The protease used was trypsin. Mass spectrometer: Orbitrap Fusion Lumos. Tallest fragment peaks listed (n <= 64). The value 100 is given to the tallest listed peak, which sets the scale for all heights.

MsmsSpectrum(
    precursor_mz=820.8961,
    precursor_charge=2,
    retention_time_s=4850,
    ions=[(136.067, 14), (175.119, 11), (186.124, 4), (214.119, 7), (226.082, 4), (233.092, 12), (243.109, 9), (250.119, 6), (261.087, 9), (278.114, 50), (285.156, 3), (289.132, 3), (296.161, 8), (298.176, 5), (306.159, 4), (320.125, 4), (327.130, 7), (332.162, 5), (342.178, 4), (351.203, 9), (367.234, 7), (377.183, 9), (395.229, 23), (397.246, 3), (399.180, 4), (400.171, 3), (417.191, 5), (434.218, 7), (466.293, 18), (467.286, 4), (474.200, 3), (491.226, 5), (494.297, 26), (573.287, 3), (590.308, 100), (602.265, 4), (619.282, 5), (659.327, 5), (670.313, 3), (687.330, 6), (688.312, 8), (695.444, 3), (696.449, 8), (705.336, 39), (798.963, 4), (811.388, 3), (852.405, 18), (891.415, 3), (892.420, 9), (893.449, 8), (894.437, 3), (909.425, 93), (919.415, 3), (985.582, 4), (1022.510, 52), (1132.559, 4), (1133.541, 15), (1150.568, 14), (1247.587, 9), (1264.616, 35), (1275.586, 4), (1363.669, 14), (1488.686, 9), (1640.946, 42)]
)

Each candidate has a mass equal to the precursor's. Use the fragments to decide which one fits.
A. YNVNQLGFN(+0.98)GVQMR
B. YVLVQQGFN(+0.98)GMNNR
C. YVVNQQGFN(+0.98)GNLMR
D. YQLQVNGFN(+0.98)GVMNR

Candidate A. b and y ion matches: 15 for A, 1 for B, 6 for C and 1 for D.

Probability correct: 99%
Identified fragments: 175.12 = y1; 186.12 = internal NV-CO; 214.12 = internal NV; 243.11 = internal NQ; 250.12 = a2; 261.09 = b2-NH3; 278.11 = b2; 285.16 = internal GVQ; 289.13 = y2-NH3; 306.16 = y2; 320.13 = internal GFN(+0.98); 342.18 = internal VNQ; 377.18 = b3; 417.19 = y3-NH3; 434.22 = y3; 474.20 = b4-NH3; 491.23 = b4; 573.29 = y5-NH3; 590.31 = y5; 619.28 = b5; 688.31 = y6-NH3; 705.34 = y6; 852.41 = y7; 909.43 = y8; 1022.51 = y9; 1133.54 = y10-NH3; 1150.57 = y10; 1247.59 = y11-NH3; 1264.62 = y11; 1363.67 = y12